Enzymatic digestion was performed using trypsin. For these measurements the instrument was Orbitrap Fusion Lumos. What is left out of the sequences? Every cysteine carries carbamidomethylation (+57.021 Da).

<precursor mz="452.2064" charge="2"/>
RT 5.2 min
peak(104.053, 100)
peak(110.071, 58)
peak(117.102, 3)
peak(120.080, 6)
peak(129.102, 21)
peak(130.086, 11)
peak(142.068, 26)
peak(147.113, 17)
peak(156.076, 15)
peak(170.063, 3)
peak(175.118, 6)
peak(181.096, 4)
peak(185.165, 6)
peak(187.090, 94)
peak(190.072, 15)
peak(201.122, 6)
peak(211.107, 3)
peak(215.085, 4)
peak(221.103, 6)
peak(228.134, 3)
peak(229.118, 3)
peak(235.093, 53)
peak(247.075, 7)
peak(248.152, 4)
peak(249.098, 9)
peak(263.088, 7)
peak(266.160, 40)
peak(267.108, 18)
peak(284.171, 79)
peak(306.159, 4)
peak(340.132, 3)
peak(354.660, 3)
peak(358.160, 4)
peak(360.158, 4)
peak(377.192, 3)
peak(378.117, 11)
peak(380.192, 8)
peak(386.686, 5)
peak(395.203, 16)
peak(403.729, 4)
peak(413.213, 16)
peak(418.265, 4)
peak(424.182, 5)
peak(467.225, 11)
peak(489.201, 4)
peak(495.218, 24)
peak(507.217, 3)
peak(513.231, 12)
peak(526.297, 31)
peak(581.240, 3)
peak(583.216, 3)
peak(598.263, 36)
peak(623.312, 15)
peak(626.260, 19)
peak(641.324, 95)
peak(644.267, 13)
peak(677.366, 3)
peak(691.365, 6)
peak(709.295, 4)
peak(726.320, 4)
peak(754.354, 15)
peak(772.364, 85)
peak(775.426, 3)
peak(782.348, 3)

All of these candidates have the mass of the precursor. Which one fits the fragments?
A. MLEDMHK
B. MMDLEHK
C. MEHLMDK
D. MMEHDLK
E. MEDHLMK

Option B. The b and y ion matches total 5 for A, 9 for B, 3 for C, 5 for D and 4 for E.

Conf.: 99%
Assigned peaks: 104.053 imm. M, 110.071 imm. H, 129.102 y1-H2O, 130.086 y1-NH3, 147.113 y1, 201.122 internal DL-CO, 229.118 internal DL, 235.093 a2, 247.075 internal MD, 249.098 internal EH-H2O, 263.088 b2, 266.160 y2-H2O, 267.108 internal EH, 284.171 y2, 358.160 internal DLE, 360.158 internal MDL, 378.117 b3, 380.192 internal LEH, 386.686 y6²⁺, 395.203 y3-H2O, 413.213 y3, 489.201 internal MDLE, 495.218 internal DLEH, 526.297 y4, 623.312 y5-H2O, 641.324 y5, 754.354 y6-H2O, 772.364 y6